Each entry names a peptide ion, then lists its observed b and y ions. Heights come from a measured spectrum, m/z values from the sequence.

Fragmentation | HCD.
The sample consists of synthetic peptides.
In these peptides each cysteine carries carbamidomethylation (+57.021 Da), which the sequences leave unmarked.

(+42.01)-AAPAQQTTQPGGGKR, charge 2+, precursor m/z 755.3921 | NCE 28
175.119   0.050 "y1"
185.092   0.020 "b2"
282.145   0.070 "b3"
353.182   0.040 "b4"
360.235   0.010 "y3"
417.257   0.010 "y4"
474.278   0.020 "y5"
481.241   0.020 "b5"
515.275   0.010 "y10++"
571.331   0.440 "y6"
579.305   0.070 "y11++"
609.299   0.050 "b6"
614.823   0.030 "y12++"
663.350   1.000 "y13++"
698.868   0.260 "y14++"
699.390   0.190 "y7"
710.347   0.030 "b7"
800.437   0.110 "y8"
901.485   0.180 "y9"
1029.544   0.140 "y10"
1157.602   0.050 "y11"
1228.639   0.040 "y12"
1325.692   0.040 "y13"

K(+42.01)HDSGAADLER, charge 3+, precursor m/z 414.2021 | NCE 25
175.119   0.100 "y1"
209.126   0.050 "y3++"
255.619   0.020 "b4++"
266.640   0.050 "y4++"
284.130   0.040 "b5++"
302.158   0.100 "y5++"
304.162   0.310 "y2"
308.172   0.100 "b2"
319.648   0.110 "b6++"
337.677   0.010 "y6++"
355.167   0.050 "b7++"
412.680   0.040 "b8++"
417.246   0.580 "y3"
423.199   0.040 "b3"
510.231   0.030 "b4"
532.273   1.000 "y4"
567.252   0.450 "b5"
603.310   0.500 "y5"
638.289   0.930 "b6"
674.347   0.040 "y6"
709.326   0.140 "b7"
824.353   0.130 "b8"

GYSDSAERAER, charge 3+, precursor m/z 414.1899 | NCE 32
175.119   0.090 "y1"
221.092   0.040 "b2"
266.154   0.060 "y4++"
366.193   0.020 "y6++"
375.199   0.030 "y3"
409.709   0.500 "y7++"
467.223   0.120 "y8++"
510.739   1.000 "y9++"

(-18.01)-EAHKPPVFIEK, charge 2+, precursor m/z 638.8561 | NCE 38
147.113   0.400 "y1"
183.076   0.030 "b2"
276.155   0.290 "y2"
320.135   0.880 "b3"
371.206   0.060 "b7++"
389.239   0.120 "y3"
444.740   0.070 "b8++"
448.230   0.540 "b4"
536.308   0.190 "y4"
545.283   0.090 "b5"
732.429   0.180 "y6"
741.404   0.070 "b7"
829.482   1.000 "y7"
888.473   0.110 "b8"
957.577   0.090 "y8"
1001.557   0.050 "b9"

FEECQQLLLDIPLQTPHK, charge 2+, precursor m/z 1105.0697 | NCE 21
381.224   0.290 "y3"
482.272   0.210 "y4"
610.331   0.080 "y5"
694.250   0.080 "b5"
820.468   1.000 "y7"
822.309   0.160 "b6"
902.493   0.170 "y15++"
933.552   0.440 "y8"
935.393   0.310 "b7"
967.014   0.170 "y16++"
1032.017   0.070 "b17++"
1048.579   0.490 "y9"
1161.663   0.560 "y10"
1274.747   0.400 "y11"
1276.588   0.390 "b10"
1387.831   0.180 "y12"
1389.672   0.440 "b11"
1515.889   0.050 "y13"
1727.867   0.070 "b14"